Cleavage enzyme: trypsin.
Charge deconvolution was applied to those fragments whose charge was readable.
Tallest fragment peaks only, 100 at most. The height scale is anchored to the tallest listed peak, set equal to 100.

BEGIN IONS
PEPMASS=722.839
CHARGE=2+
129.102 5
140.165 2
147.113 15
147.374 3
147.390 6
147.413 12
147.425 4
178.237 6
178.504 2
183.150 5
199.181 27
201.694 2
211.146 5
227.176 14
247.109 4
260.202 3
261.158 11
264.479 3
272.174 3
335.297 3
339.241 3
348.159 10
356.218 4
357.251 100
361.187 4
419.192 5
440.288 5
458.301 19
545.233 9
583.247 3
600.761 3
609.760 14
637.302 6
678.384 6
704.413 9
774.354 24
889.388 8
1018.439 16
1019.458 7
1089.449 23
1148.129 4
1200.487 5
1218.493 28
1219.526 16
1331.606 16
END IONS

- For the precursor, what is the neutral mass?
  The expression (m/z − 1.00728) × 2 evaluates to 1443.663 Da.

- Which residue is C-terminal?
  Arginine (R)

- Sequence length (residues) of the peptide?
  Its length is 12 residues.

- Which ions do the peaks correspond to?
  a2 199.181
b2 227.176
b3 356.218
y3 361.187
y9++ 545.233
y10-H2O++ 600.761
y10++ 609.760
y5 637.302
y6 774.354
y7 889.388
y8 1018.439
y9 1089.449
y10-H2O 1200.487
y10 1218.493
y11 1331.606

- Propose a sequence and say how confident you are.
  LLEAEDHFEGER (confidence 99%)

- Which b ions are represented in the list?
  b2 and b3.

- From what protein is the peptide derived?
  JNK-interacting protein 3 (LOC118264681, A0A9R0CXX6, Spodoptera frugiperda), residues 103 to 114; it is shared, with other genes numbering 2.

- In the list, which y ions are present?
  y3, y5, y6, y7, y8, y9, y10 and y11.

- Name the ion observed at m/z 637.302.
  That peak, m/z 637.302, is y5: the last 5 residues (FEGER), charge 1+.